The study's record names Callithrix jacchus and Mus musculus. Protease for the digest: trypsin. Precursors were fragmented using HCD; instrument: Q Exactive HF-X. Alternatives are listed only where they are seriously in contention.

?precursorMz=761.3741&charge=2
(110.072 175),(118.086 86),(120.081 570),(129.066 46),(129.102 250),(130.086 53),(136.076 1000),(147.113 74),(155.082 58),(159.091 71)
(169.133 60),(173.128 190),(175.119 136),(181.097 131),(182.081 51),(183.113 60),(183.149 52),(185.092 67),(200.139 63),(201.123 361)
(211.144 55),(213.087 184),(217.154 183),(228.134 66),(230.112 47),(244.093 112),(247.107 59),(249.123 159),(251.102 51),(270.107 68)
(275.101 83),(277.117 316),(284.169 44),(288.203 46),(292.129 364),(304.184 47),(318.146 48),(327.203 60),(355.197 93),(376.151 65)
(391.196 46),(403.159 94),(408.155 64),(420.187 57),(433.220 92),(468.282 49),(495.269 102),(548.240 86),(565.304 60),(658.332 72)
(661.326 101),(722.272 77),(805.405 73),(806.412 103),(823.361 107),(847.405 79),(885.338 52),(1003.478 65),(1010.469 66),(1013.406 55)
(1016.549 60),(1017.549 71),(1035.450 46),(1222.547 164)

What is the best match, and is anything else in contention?
SLVPDYWIDGSNR (very high)

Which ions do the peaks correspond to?
175.119 = y1; 433.220 = y4; 548.240 = y5; 661.326 = y6; 847.405 = y7; 1010.469 = y8; 1222.547 = y10; 201.123 = b2; 183.113 = b2-H2O; 173.128 = a2; 376.151 = int PDY; 136.076 = immonium Y; 159.091 = immonium W

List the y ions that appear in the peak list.
y1, y4, y5, y6, y7, y8 and y10.